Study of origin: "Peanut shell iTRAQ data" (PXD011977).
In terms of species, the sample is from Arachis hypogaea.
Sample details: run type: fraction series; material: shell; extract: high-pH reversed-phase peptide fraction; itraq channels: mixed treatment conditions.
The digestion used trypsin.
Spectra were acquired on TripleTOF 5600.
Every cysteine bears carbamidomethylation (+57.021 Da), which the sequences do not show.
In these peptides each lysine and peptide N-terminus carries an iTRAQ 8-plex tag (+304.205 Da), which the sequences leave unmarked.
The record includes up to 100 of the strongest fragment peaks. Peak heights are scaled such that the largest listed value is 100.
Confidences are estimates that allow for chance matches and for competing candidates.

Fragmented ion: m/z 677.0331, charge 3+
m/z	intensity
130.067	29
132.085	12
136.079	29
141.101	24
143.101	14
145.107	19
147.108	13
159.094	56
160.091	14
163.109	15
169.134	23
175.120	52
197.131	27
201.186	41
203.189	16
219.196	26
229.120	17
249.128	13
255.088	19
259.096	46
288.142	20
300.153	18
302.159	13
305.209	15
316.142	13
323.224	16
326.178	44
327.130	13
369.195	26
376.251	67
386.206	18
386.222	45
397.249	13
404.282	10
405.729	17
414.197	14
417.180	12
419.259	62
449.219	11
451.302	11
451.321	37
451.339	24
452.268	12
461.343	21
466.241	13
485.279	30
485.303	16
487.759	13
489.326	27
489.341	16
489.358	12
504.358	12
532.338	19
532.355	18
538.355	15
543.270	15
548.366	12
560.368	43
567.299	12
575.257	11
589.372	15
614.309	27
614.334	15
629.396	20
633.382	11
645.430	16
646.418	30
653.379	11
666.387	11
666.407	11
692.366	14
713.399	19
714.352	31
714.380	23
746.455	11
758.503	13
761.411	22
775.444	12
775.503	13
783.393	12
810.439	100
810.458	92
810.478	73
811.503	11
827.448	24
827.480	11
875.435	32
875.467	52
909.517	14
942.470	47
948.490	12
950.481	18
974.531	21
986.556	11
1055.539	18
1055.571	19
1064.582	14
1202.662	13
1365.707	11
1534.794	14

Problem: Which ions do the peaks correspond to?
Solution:
y1 175.12
y3 466.24
y4 567.30
y5 714.35
y6 827.45
y7 942.47
y8 1055.54
y11 2+ 692.37
b1 419.26
b2 532.34
b3 589.37
b5 761.41
b6 875.47
b7 974.53
b9 1202.66
y3-NH3 449.22
y11-H2O 1365.71
Y immonium 136.08

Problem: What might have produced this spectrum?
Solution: NLGGDNVLDLFTYQR (prob. 0.99)

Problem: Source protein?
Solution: Beta-amylase (Ahy_B04g069288, A0A444ZC88), residues 463 to 477; it is shared, with other genes numbering 1.

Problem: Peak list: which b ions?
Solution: b1, b2, b3, b5, b6, b7 and b9.